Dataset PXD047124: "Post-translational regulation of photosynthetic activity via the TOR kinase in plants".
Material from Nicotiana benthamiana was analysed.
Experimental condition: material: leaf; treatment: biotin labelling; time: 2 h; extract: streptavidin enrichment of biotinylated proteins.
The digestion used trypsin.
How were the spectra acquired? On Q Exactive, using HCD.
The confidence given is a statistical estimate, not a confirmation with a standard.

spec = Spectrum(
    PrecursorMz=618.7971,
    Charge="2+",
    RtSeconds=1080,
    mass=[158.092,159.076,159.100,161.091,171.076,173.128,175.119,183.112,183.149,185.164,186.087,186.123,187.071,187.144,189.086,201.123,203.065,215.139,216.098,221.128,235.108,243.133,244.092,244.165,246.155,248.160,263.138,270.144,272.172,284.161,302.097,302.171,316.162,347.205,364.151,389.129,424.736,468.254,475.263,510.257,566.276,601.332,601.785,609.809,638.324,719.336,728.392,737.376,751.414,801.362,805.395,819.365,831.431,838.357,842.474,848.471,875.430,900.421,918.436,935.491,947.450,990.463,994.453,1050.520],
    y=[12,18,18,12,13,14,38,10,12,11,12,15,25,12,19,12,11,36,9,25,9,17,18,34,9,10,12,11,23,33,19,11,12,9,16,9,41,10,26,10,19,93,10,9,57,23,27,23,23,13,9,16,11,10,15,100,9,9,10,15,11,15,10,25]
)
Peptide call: ADDSPLYQTAR
Confidence: almost certain, 99%
Other candidates: -
Mods: none; Mass error: +1.1 ppm; Explained intensity: 36%; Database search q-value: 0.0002; Order not fixed by the main ion series: A1-D2
Annotated peaks: y_1 at 175.119, y_2 at 246.155, y_3 at 347.205, y_4 at 475.263, y_5 at 638.324, y_6 at 751.414, y_7 at 848.471, y_7^2+ at 424.736, y_8 at 935.491, y_8^2+ at 468.254, y_9 at 1050.520, b_2 at 187.071, b_3 at 302.097, b_4 at 389.129, y_1-17 at 158.092, y_7-17 at 831.431, a_2 at 159.076